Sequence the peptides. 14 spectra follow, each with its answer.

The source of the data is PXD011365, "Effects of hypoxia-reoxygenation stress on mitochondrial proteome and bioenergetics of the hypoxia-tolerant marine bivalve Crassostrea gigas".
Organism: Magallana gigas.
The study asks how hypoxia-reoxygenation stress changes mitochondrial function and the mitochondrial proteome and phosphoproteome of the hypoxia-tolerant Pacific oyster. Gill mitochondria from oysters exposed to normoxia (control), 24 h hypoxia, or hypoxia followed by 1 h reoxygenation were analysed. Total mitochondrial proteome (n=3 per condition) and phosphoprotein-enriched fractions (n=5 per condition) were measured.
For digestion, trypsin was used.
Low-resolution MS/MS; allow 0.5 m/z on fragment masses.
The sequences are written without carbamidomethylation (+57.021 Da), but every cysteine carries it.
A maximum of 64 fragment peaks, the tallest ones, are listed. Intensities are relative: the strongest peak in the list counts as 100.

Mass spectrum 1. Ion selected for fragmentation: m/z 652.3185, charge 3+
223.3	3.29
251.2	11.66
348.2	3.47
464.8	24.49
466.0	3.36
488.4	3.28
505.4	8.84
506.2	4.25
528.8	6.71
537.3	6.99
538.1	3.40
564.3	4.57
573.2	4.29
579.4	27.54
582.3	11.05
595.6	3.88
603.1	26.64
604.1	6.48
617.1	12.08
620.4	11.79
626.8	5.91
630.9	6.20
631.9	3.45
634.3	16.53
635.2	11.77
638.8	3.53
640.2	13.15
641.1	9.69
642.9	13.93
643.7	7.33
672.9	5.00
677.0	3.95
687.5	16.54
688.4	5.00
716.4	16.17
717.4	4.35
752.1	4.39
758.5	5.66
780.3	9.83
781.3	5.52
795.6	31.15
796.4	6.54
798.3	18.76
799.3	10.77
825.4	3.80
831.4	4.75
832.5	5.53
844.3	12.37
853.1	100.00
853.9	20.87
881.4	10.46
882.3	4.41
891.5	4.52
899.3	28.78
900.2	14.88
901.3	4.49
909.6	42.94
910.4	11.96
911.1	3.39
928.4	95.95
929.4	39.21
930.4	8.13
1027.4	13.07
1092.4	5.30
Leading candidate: HLDSESETKPDISNINR
Assignment confidence: 99%
Precursor error: -2.8 ppm
Share of listed intensity explained: 71%
Precursor neutral mass: 1953.934 Da
Assignments: b2 251.2, y8++ 464.8, b9-H2O++ 505.4, y9++ 528.8, b5-H2O 564.3, y10++ 579.4, b5 582.3, y5 603.1, y5 isotope 604.1, b11++ 620.4, b12++ 677.0, y12++ 687.5, y6 716.4, y6 isotope 717.4, b7-H2O 780.3, b7-H2O isotope 781.3, y14++ 795.6, b7 798.3, b7 isotope 799.3, y7 831.4, y15++ 853.1, b8-H2O 881.4, b8-H2O isotope 882.3, b8 899.3, b8 isotope 900.2, y16++ 909.6, y8 928.4, y8 isotope 929.4, b9 1027.4

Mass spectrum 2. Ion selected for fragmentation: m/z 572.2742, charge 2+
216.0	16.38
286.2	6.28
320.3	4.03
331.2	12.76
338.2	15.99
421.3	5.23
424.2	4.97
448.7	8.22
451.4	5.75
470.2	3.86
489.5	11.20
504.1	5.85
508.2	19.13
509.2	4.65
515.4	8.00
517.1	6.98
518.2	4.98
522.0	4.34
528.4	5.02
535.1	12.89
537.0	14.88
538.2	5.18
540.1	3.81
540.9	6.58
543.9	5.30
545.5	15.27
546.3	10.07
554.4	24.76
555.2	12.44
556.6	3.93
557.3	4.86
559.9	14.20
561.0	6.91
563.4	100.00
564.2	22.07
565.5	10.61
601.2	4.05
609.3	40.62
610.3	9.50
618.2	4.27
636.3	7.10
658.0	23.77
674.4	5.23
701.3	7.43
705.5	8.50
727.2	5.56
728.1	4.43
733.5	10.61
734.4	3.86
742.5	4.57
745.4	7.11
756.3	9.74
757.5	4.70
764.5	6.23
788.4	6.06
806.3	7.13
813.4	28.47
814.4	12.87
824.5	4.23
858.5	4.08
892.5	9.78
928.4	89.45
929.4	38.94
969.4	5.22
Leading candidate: SQDGFTGLYR
Assignment confidence: 99%
Precursor error: -1.6 ppm
Share of listed intensity explained: 57%
Precursor neutral mass: 1142.534 Da
Assignments: b2 216.0, b3 331.2, y2 338.2, y4 508.2, y4 isotope 509.2, b5-H2O 517.1, b5 535.1, p-H2O++ 563.4, y5 609.3, y5 isotope 610.3, b6-H2O 618.2, b6 636.3, y6 756.3, y6 isotope 757.5, b8-H2O 788.4, b8 806.3, y7 813.4, y7 isotope 814.4, y8 928.4, y8 isotope 929.4, b9 969.4

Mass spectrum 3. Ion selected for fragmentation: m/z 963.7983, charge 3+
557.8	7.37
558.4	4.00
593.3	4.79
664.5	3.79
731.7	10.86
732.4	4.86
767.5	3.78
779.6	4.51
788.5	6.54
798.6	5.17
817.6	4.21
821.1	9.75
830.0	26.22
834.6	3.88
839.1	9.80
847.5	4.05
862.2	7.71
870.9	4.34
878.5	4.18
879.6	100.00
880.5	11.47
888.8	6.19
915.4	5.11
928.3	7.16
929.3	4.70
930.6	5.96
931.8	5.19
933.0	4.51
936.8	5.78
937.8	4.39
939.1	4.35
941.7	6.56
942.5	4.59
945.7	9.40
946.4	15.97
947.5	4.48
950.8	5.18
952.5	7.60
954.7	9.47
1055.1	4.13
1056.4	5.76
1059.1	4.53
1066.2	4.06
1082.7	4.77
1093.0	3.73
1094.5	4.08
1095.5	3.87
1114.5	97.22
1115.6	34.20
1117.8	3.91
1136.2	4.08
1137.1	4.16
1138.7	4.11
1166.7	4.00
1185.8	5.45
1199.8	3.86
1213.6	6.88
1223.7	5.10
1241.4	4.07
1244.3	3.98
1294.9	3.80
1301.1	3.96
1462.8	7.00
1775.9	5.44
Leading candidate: SSAEAFADTPISDAVITVPSYFTQSER
Assignment confidence: 90%
Precursor error: +0.5 ppm
Share of listed intensity explained: 56%
Precursor neutral mass: 2888.373 Da
Assignments: b6 593.3, b7 664.5, b15++ 731.7, y6 767.5, b16++ 788.5, b17-H2O++ 830.0, b17++ 839.1, b18-H2O++ 879.6, b18++ 888.8, y7 930.6, y19++ 1056.4, y9 1114.5, y9 isotope 1115.6, y10 1213.6, b15 1462.8, b18 1775.9

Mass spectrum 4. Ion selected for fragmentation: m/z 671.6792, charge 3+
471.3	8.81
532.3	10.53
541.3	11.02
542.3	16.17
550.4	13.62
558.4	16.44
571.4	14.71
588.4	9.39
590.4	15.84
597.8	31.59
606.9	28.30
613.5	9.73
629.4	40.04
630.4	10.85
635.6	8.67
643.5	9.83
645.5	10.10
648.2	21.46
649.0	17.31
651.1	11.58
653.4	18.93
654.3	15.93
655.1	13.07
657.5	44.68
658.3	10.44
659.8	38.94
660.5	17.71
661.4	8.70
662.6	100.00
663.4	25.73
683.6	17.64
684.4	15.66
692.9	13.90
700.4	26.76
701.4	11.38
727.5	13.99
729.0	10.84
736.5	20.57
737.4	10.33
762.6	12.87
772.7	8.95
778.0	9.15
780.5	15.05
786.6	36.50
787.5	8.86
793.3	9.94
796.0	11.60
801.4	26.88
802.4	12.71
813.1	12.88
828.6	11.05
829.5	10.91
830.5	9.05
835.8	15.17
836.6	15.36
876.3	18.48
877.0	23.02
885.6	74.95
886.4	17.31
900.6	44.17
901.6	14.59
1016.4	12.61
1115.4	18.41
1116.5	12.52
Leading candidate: TMAHMETPLSLTASANLPK
Assignment confidence: 99%
Precursor error: +4.3 ppm
Share of listed intensity explained: 24%
Precursor neutral mass: 2012.016 Da
Assignments: y4 471.3, y5 542.3, b10++ 550.4, y6 629.4, y6 isotope 630.4, b13++ 692.9, y7 700.4, b14++ 736.5, y15++ 786.6, y8 801.4, b17++ 885.6

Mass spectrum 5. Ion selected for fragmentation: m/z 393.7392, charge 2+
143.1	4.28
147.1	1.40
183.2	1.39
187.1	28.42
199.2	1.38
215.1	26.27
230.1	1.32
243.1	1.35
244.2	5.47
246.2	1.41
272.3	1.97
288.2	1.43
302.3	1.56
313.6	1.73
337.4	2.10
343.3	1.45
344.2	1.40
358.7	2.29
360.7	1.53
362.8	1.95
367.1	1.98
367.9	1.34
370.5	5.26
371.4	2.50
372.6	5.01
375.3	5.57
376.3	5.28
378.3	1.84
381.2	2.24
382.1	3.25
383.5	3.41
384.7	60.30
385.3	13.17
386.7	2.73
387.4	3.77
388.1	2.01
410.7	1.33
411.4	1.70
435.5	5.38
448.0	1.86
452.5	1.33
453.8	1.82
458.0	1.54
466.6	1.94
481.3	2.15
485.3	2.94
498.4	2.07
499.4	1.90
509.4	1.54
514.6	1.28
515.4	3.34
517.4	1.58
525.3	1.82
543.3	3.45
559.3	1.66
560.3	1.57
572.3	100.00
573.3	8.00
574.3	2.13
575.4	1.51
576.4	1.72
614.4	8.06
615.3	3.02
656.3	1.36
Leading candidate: TLSLQPK
Assignment confidence: 99%
Precursor error: -1.1 ppm
Share of listed intensity explained: 63%
Precursor neutral mass: 785.464 Da
Assignments: a2 187.1, b2 215.1, y2 244.2, p-H2O++ 384.7, y4 485.3, a5 515.4, b5 543.3, y5 572.3, y5 isotope 573.3

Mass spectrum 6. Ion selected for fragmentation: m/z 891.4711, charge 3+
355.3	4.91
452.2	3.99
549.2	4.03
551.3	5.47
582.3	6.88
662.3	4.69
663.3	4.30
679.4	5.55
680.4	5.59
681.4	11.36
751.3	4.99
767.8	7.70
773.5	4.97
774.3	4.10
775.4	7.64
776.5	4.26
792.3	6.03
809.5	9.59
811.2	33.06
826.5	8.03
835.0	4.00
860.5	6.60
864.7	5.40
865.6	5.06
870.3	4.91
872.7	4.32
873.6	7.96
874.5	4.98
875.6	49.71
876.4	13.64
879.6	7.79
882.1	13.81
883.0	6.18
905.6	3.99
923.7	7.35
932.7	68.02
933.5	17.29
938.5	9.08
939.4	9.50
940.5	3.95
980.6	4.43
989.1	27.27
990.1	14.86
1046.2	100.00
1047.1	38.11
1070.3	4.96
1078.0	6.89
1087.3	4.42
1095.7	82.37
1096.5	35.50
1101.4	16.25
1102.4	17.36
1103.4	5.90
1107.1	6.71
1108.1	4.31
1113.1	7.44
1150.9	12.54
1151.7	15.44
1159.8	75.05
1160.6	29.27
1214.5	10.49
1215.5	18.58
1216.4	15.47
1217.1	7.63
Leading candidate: AGIIQVNINPQYRPEEVEFTLNK
Assignment confidence: 99%
Precursor error: -2.1 ppm
Share of listed intensity explained: 50%
Precursor neutral mass: 2671.391 Da
Assignments: b4 355.3, b6 582.3, b7-NH3 679.4, y11++ 681.4, y6 751.3, b8 809.5, y20+++ 811.2, y14++ 875.6, b9-H2O 905.6, y15++ 932.7, y16++ 989.1, y17++ 1046.2, y18++ 1095.7, y19++ 1159.8

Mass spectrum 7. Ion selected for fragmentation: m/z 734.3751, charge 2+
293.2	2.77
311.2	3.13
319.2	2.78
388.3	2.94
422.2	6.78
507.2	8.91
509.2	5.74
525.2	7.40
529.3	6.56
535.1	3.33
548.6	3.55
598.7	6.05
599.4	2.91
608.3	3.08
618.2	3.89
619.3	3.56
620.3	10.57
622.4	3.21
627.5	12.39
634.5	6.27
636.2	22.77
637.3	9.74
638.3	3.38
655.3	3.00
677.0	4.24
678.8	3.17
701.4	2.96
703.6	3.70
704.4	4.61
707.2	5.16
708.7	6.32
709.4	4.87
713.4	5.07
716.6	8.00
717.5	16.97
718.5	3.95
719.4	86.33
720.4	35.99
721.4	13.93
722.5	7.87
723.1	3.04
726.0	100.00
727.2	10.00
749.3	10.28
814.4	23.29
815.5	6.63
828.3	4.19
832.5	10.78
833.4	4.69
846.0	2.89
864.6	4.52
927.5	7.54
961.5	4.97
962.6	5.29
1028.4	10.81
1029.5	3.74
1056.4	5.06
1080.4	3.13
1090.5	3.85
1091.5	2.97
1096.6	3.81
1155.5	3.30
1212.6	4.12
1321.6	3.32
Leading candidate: DVYEEIPPHLQK
Assignment confidence: 99%
Precursor error: -3.3 ppm
Share of listed intensity explained: 44%
Precursor neutral mass: 1466.736 Da
Assignments: y3 388.3, b4 507.2, y4 525.2, a5 608.3, b5-H2O 618.2, y5 622.4, y10++ 627.5, b5 636.2, b5 isotope 637.3, y11++ 677.0, y6 719.4, y6 isotope 720.4, b6 749.3, y7-H2O 814.4, b7-H2O 828.3, y7 832.5, y7 isotope 833.4, y8 961.5, b9 1080.4, b11 1321.6

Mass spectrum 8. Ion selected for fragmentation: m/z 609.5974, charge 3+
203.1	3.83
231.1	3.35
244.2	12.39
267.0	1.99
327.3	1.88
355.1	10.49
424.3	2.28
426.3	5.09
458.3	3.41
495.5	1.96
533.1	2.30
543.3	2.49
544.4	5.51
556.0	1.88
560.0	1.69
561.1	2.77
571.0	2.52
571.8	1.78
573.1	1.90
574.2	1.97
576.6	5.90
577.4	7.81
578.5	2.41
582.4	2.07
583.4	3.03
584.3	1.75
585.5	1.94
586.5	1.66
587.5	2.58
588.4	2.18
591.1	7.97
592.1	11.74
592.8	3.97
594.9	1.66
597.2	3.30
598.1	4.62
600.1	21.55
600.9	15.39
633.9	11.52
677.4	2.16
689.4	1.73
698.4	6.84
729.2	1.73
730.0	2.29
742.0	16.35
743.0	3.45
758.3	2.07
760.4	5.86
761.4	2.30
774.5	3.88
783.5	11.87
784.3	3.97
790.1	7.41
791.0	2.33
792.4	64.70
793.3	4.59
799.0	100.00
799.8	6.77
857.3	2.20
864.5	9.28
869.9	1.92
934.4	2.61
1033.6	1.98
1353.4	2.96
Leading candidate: VMNSEGEM[+15.9949]TEKSEDPK
Assignment confidence: 90%
Precursor error: -0.3 ppm
Share of listed intensity explained: 59%
Precursor neutral mass: 1825.770 Da
Assignments: a2 203.1, b2 231.1, y2 244.2, y8-H2O++ 458.3, b5-H2O 543.3, b5 561.1, b6-H2O 600.1, y11++ 633.9, y12++ 698.4, y13++ 742.0, b14-H2O++ 783.5, b14++ 792.4, y14++ 799.0, y15++ 864.5

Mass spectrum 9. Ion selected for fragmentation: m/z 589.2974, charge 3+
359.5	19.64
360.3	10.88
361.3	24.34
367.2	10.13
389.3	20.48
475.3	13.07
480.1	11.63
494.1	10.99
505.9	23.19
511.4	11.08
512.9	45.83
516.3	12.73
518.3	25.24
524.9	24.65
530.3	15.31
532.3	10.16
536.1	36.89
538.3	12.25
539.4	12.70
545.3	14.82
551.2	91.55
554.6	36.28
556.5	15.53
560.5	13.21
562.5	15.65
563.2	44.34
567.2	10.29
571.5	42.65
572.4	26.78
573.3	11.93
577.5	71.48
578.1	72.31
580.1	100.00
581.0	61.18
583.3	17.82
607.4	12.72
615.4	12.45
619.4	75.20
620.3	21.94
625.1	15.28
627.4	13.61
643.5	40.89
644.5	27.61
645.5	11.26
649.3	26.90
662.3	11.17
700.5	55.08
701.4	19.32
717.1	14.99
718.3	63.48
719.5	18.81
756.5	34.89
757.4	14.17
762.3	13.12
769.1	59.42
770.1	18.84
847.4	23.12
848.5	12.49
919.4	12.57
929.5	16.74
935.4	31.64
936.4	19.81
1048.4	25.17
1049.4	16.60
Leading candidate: DNHIYIYEVTEGGKK
Assignment confidence: 99%
Precursor error: +1.2 ppm
Share of listed intensity explained: 39%
Precursor neutral mass: 1764.870 Da
Assignments: b3 367.2, y4 389.3, b4 480.1, y9++ 505.9, y5 518.3, b8++ 524.9, y14+++ 551.2, y10++ 562.5, y6 619.4, y6 isotope 620.3, b5 or y11++ 643.5, y12++ 700.5, y7 or b12++ 718.3, b6 756.5, b6 isotope 757.4, y13++ 769.1, y8 847.4, y8 isotope 848.5, b7 919.4, b8 1048.4, b8 isotope 1049.4

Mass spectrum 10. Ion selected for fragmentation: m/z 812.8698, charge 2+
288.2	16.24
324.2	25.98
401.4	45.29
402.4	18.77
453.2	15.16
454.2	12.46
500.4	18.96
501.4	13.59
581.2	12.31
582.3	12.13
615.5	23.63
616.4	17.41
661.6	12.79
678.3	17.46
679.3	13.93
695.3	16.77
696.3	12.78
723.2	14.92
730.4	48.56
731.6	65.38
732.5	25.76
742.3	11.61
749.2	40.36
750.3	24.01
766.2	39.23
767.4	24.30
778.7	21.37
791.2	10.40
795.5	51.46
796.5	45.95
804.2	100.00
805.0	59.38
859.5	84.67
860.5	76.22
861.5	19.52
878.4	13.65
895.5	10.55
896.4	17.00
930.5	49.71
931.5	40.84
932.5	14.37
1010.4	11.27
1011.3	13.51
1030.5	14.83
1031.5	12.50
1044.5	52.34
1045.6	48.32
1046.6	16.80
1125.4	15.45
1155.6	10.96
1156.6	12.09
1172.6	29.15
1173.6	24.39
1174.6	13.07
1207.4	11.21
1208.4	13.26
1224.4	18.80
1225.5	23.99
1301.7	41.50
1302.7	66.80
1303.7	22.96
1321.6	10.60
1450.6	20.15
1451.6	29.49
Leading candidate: YCEQNAEDDVLIR
Assignment confidence: 99%
Precursor error: +3.2 ppm
Share of listed intensity explained: 49%
Precursor neutral mass: 1623.725 Da
Assignments: y2 288.2, b2 324.2, y3 401.4, b3 453.2, y4 500.4, b4 581.2, y5 615.5, b5-NH3 678.3, b5 695.3, y6 730.4, y12++ 731.6, b6 766.2, b6 isotope 767.4, p-H2O++ 804.2, y7 859.5, b7-NH3 878.4, b7 895.5, y8 930.5, b8 1010.4, y9 1044.5, b9 1125.4, y10-NH3 1155.6, y10 1172.6, y10 isotope 1173.6, b10-NH3 1207.4, b10 1224.4, y11 1301.7, b12 1450.6

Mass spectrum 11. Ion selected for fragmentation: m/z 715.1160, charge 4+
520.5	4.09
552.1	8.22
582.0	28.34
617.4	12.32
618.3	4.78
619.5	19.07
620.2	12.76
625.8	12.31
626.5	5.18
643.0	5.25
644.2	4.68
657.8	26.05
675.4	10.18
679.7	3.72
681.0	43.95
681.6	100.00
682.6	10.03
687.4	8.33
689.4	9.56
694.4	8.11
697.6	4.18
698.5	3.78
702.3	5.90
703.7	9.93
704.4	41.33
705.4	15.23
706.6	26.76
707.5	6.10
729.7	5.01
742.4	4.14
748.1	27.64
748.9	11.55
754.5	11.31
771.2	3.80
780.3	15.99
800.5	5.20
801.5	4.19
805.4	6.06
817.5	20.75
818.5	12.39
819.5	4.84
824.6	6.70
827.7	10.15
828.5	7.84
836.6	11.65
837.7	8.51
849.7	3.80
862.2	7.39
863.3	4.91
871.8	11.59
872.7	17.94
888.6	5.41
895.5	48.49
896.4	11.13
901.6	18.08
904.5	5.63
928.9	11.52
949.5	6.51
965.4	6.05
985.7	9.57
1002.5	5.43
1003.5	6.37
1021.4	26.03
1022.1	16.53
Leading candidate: KPMNHHQELENVTIALNAISNDNVR
Assignment confidence: 99%
Precursor error: +1.7 ppm
Share of listed intensity explained: 32%
Precursor neutral mass: 2856.435 Da
Assignments: y5 617.4, y5 isotope 618.3, b18+++ 681.0, y6-NH3 687.4, y6 704.4, y6 isotope 705.4, y7 817.5, y7 isotope 818.5, b14++ 836.6, y8 888.6, b24+++ 895.5, y17++ or b16++ 928.9, b17++ 985.7, b18++ 1021.4

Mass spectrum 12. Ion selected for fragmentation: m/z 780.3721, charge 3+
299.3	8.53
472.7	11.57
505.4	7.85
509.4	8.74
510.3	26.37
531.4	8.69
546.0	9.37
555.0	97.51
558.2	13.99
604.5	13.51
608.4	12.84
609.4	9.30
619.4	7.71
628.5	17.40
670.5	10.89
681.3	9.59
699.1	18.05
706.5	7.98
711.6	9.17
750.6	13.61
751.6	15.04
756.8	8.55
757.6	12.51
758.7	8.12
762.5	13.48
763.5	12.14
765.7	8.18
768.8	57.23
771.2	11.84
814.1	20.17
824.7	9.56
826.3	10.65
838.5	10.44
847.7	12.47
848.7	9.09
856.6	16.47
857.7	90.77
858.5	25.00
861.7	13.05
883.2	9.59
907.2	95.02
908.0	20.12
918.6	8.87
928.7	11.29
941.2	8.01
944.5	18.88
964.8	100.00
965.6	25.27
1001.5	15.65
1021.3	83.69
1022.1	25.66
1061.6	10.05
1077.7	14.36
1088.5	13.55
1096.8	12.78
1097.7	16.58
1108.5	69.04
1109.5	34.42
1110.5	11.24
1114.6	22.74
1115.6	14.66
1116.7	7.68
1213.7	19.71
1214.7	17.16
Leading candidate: QGILDVSNSFAVPFDEDDKDK
Assignment confidence: 99%
Precursor error: -0.9 ppm
Share of listed intensity explained: 52%
Precursor neutral mass: 2338.094 Da
Assignments: b3 299.3, y4 505.4, b5-H2O 509.4, b5-NH3 510.3, b10++ 531.4, y9++ 555.0, y10++ 604.5, b6-H2O 608.4, y18+++ 681.3, y13++ 756.8, y14++ 814.1, y15++ 857.7, y16++ 907.2, y17++ 964.8, y18++ 1021.3, b10 1061.6, y19++ 1077.7, y9 1108.5, y9 isotope 1109.5

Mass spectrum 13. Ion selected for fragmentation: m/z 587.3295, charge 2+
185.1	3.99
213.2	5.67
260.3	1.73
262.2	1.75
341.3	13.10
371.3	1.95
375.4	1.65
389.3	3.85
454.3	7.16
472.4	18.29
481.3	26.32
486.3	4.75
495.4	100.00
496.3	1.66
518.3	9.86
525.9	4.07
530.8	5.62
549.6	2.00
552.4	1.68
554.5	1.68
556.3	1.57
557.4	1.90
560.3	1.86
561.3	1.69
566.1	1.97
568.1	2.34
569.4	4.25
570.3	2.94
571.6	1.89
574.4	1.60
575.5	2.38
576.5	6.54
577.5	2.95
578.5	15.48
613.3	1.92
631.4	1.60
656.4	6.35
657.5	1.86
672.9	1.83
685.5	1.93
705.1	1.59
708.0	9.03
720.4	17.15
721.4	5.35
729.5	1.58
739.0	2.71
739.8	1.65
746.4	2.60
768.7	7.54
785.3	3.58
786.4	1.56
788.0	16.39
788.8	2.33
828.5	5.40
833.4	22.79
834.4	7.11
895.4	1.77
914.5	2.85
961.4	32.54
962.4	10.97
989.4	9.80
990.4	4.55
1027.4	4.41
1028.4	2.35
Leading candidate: IVQIMAEELK
Assignment confidence: 99%
Precursor error: -2.6 ppm
Share of listed intensity explained: 50%
Precursor neutral mass: 1172.644 Da
Assignments: a2 185.1, b2 213.2, b3 341.3, y3 389.3, b4 454.3, y8-H2O++ 472.4, y8++ 481.3, y4 518.3, y9++ 530.8, p-H2O++ 578.5, b6 656.4, b6 isotope 657.5, y6 720.4, y6 isotope 721.4, b7 785.3, b7 isotope 786.4, y7 833.4, y7 isotope 834.4, b8 914.5, y8 961.4, y8 isotope 962.4, b9 1027.4, b9 isotope 1028.4

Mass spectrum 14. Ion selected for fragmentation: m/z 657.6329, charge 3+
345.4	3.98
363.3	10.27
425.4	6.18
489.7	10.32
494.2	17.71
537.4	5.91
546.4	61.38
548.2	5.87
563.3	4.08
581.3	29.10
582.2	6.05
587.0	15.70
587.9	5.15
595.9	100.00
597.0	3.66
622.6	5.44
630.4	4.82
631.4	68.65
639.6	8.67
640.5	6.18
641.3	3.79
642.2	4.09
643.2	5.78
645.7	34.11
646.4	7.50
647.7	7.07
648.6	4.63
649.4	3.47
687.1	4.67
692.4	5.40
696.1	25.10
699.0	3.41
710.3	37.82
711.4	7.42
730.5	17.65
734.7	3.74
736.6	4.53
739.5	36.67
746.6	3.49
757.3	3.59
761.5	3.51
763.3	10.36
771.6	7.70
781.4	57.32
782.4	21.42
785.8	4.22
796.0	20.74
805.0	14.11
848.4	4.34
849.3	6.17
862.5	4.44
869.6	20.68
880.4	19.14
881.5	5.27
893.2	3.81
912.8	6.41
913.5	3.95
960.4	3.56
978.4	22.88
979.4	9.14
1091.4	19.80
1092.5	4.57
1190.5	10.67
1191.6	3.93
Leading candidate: QFDQQMAELVAESMESK
Assignment confidence: 99%
Precursor error: +0.4 ppm
Share of listed intensity explained: 79%
Precursor neutral mass: 1969.877 Da
Assignments: y3 or a3 363.3, b8++ 489.7, y4 494.2, b9++ 546.4, y5-H2O 563.3, y5 581.3, y5 isotope 582.2, b10-H2O++ 587.0, b10++ 595.9, b11++ 631.4, b12++ 696.1, y6 710.3, y6 isotope 711.4, b13-H2O++ 730.5, b13++ 739.5, y7-H2O 763.3, y7 781.4, y7 isotope 782.4, b14-H2O++ 796.0, b14++ 805.0, y15++ 848.4, b7 849.3, b15++ 869.6, y8 880.4, y8 isotope 881.5, b8-H2O 960.4, b8 978.4, b8 isotope 979.4, b9 1091.4, b9 isotope 1092.5, b10 1190.5, b10 isotope 1191.6